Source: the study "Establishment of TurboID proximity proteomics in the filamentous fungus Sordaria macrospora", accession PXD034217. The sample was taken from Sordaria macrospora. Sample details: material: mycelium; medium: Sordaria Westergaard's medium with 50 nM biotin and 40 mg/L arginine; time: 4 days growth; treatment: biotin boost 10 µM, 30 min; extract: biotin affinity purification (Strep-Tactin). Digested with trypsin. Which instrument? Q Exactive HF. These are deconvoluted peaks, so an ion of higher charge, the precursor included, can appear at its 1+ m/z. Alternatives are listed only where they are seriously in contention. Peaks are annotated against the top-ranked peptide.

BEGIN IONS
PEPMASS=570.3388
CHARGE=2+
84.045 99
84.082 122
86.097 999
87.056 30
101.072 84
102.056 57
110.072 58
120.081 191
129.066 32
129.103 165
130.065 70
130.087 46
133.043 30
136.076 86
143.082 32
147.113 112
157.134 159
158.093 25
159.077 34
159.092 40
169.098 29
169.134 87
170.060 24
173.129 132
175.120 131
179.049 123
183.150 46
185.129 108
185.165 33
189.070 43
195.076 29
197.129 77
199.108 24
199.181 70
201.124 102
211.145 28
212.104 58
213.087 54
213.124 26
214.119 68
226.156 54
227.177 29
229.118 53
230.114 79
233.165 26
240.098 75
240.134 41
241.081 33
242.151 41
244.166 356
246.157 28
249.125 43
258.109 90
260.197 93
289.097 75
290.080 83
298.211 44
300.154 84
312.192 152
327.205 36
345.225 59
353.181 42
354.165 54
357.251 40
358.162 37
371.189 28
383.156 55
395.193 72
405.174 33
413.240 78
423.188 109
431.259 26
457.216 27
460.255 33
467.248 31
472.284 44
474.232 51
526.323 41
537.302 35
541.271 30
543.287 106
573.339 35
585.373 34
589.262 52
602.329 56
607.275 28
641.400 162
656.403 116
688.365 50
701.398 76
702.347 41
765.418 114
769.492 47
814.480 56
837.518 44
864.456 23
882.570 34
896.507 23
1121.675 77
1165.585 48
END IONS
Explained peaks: 86.097: L/I immonium, 244.166: y2, 129.103: y1-H2O, 84.082: K-NH3 immonium, 656.403: y6, 765.418: b7-H2O, 147.113: y1, 84.045: E-H2O immonium, 258.109: b2, 101.072: a1, 300.154: internal AID, 230.114: a2, 413.240: internal IAID, 240.098: b2-H2O, 102.056: E immonium, 226.156: y2-H2O, 354.165: b3-NH3, 769.492: y7, 130.087: y1-NH3, 298.211: internal IIA, 472.284: y4, 353.181: b3-H2O, 357.251: y3, 537.302: b5-H2O, 882.570: y8, 241.081: b2-NH3, 467.248: b4-NH3, 371.189: b3, 896.507: b8
Assignment: QEIIAIDIPK - 99%
Modified residues: none; Chemical formula: C52H90N12O16; Monoisotopic mass: 1138.6598 Da; Explained intensity: 43%; Bond coverage: 7 of 9